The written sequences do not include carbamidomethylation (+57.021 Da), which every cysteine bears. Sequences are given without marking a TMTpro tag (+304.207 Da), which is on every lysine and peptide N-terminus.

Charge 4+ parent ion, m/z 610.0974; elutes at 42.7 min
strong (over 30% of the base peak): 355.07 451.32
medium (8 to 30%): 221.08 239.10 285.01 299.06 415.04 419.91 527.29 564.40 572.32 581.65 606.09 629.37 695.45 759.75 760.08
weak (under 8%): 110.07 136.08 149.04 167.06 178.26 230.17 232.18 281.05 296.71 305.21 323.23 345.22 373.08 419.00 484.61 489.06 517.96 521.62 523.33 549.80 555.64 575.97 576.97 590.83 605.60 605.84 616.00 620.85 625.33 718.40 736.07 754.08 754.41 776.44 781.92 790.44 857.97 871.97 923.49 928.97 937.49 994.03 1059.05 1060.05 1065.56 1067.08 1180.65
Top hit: IRDSLRPDHGQYMIK, probability 99%
PTMs: only the fixed ones
Elemental formula: C95[13C]14H179N27[15N]4O29S
Error: +2.0 ppm
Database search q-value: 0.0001
Protein match: Titin (Ttn, A2ASS6)
Protein positions: 16557-16571
What each peak is: 451.32: y1 | 564.40: y2 | 695.45: y3 | 1180.65: y7 | 590.83: y7++ | 345.22: b3++ | 523.33: b6++ | 629.37: b8++ | 419.91: b8+++ | 484.61: b10+++ | 790.44: b11++ | 527.29: b11+++ | 871.97: b12++ | 581.65: b12+++ | 937.49: b13++ | 625.33: b13+++ | 994.03: b14++ | 923.49: y13-H2O++ | 620.85: b8-NH3++ | 781.92: b11-NH3++ | 928.97: b13-NH3++ | 605.60: precursor-H2O++++ | 605.84: precursor-NH3++++ | 110.07: immonium H | 136.08: immonium Y | 305.21: intact tag | 606.09: precursor-NH3++++ isotope

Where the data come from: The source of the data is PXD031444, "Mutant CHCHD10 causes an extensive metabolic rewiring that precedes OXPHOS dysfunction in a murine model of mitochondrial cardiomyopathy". The sample was obtained from Mus musculus. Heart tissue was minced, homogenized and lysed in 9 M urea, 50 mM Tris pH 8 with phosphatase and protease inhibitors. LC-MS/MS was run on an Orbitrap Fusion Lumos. Conditions of this sample: material: heart. The protein sample was treated with trypsin for digestion. Mass spectrometer: Orbitrap Fusion Lumos. Fragmentation method: HCD.